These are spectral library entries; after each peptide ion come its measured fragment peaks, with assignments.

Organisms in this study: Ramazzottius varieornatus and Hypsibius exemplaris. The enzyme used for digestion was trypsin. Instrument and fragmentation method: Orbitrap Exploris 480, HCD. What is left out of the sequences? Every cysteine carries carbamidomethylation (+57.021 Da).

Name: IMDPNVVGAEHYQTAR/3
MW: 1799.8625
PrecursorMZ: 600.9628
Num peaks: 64
169.1336 78
175.1190 8 y1
184.1081 4 internal PN-CO
185.0921 9 internal DP-CO
185.1653 10
186.1236 9 internal NV-CO
212.1031 49 internal PN
213.0861 10 internal DP
213.1599 3
214.1190 6 internal NV
217.1370 98 a2
217.1636 4
219.1339 4
228.1056 4
245.1320 17 b2
247.0746 7 internal MD
263.0693 5
283.1777 6
299.1342 3
310.1032 3
311.1717 40 internal PNV
327.1311 26 internal DPN
346.1071 12
347.2036 6 y3
360.1584 15 b3
364.1182 5
365.2208 5
382.2449 3
388.1957 11 y6++
398.2007 13
410.2405 8 internal PNVV
417.1444 4
426.1981 26 internal DPNV
458.1715 5 internal MDPN
475.2621 8 y4
481.2472 12 y13+++
488.2373 4 y8++
516.7468 34 y9++
525.2693 5
557.2375 6
566.2801 35 y10++
615.8139 14 y11++
638.3257 18 y5
672.8393 10 y12++
673.3365 14 y12++ M+1
690.3388 3
712.8546 7 y13-NH3++
721.3625 45 y13++
770.3755 6
775.3865 23 y6
778.8762 16 y14++
804.3813 7
844.4017 4 y15++
886.4189 3 y7-H2O
903.4506 4
904.4266 19 y7
975.4653 17 y8
1015.4639 3 y9-NH3
1016.4642 3 y9-NH3 M+1
1032.4862 100 y9
1131.5533 75 y10
1141.5364 5
1230.6244 16 y11
1344.6567 7 y12
Assignment confidence: very high

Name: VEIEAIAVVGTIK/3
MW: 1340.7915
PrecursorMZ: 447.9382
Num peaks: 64
143.1178 28 internal AV-CO
147.1126 23 y1
171.1130 16 internal AV
171.1499 12 internal VV-CO
197.1292 4 internal TI-H2O
199.1447 4 internal VV
201.0867 13 internal EA
201.1239 16 a2
215.1396 13 internal TI
225.1234 7 internal EI-H2O
229.1184 37 b2
240.1342 9 internal VGT-H2O
243.1347 19 internal EI
254.1499 8
256.1654 4 internal AIA
258.1457 10 internal VGT
259.1728 5 y5++
260.1974 21 y2
270.1805 4 internal AVV
282.1446 4
296.1629 3 internal IEA-H2O
300.1555 11
308.7039 5 y6++
314.1705 26 internal IEA
325.2244 9
327.2407 4
339.2037 5
342.2021 13 b3
343.2368 4 y3-H2O
353.2209 7
354.1665 10 internal EIE-H2O
355.2369 4 internal AIAV
357.2091 4
361.2441 10 y3
371.2327 5
372.1780 8 internal EIE
385.2011 3
400.2551 20 y4-H2O
410.2422 4
413.2386 13
418.2669 75 y4
425.2039 9
429.1985 19
443.2122 18 internal EIEA
471.2456 14 b4
484.2784 5
497.2640 5
499.3231 8 y5-H2O
514.2837 8 a5
517.3347 100 y5
523.3237 6
524.2654 4
542.2815 46 b5
556.3041 5
597.3644 4
598.3912 6 y6-H2O
613.3219 15
616.4021 49 y6
627.3474 7
655.3653 17 b6
687.4399 70 y7
726.4052 9 b7
800.5153 4
871.5684 7 y9
Assignment confidence: very high

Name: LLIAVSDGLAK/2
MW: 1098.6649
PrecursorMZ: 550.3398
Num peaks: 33
120.0804 7
121.7470 5
129.1022 6 y1-H2O
130.0508 6
144.2674 4
147.1128 6 y1
157.1339 12 internal IA-CO
169.1330 7
185.1285 13 internal IA
199.1808 100 a2
218.1509 12 y2
227.1758 79 b2
240.4004 5
244.1663 12
249.5719 5
282.3704 4
284.1972 5 internal IAV
340.2613 9 b3
388.2556 14 y4
435.6179 5
439.1537 5
503.2844 12 y5
543.2750 8
557.2866 6
590.3173 30 y6
591.3103 7
596.2924 5
598.8549 5
689.3816 39 y7
747.4489 11
760.4199 85 y8
873.5038 74 y9
986.5974 9 y10
Assignment confidence: very high

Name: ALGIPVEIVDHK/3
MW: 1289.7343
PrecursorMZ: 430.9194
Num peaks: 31
139.0540 6
143.1181 36 internal LG-CO
157.1337 93 a2
169.1333 55 internal PV-CO
171.1126 8 internal LG
185.1287 25 b2
190.1073 8
197.1287 28 internal PV
202.1071 12
230.1386 100
242.1505 18 b3
266.1608 9 y2-H2O
284.1719 35 y2
326.1714 24 internal PVE
327.2399 8
355.2291 7
399.1996 12 y3
439.2532 6 internal IPVE
459.7589 14 y8-H2O++
468.7622 71 y8++
498.2663 14 y4
532.0770 8
611.3516 19 y5
631.3422 7
653.3482 10 internal PVEIVD
722.3848 14 y6-H2O
740.3940 46 y6
746.5540 7
839.4657 23 y7
936.5070 33 y8
937.5245 15
Assignment confidence: very high

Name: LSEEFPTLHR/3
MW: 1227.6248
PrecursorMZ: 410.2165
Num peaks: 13
157.1326 12
173.1288 16 a2
175.1194 16 y1
189.0866 39 internal SE-CO
201.1225 13 b2
217.0821 39 internal SE
259.0905 11
312.1828 44 y2
346.1261 23 internal SEE
526.3137 13 y4
623.3606 100 y5
770.4409 20 y6
906.8699 11
Assignment confidence: very high

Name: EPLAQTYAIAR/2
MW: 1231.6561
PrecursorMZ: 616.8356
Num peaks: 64
136.0749 2 Y immonium
157.1338 7 internal LA-CO
175.1188 14 y1
181.0970 14
183.0766 2
183.1487 9 internal PL-CO
185.1282 10 internal LA
199.1079 12 a2
200.1028 9 internal AQ
202.1544 2
209.0920 21 b2-H2O
211.1434 6 internal PL
212.1025 3 internal QT-H2O
227.1020 6 b2
229.1304 2 y2-NH3
230.1134 3 internal QT
246.1558 21 y2
282.1825 3 internal PLA
294.1812 46
301.1494 3 internal AQT
313.1874 6 internal LAQ
322.1769 12 b3-H2O
336.1559 2 internal TYA
340.1876 3 b3
342.2145 2 y3-NH3
348.1913 4 internal YAI
359.2398 11 y3
365.2183 13
383.2240 2
393.2142 20 b4-H2O
402.7216 8 y7-H2O++
410.2404 7 internal PLAQ
411.2271 4 b4
429.7296 3
430.2779 23 y4
438.2396 5 y8-H2O++
438.7350 3 y8-NH3++
447.1888 3
521.2726 4 b5-H2O
539.2828 2 b5
552.3150 9 y10++
560.2756 2
593.3408 39 y5
598.8287 2
604.3107 6
605.3026 2
622.3254 5 b6-H2O
650.3632 2
676.3743 3 y6-H2O
694.3881 100 y6
767.3694 2
787.4088 2
804.4352 10 y7-H2O
805.4246 23 y7-NH3
822.4470 84 y7
858.4486 3
875.4761 3 y8-H2O
876.4577 11 y8-NH3
893.2982 2
893.4839 69 y8
894.2820 2
989.5502 5 y9-NH3
1006.5690 32 y9
1103.6030 1
Assignment confidence: very high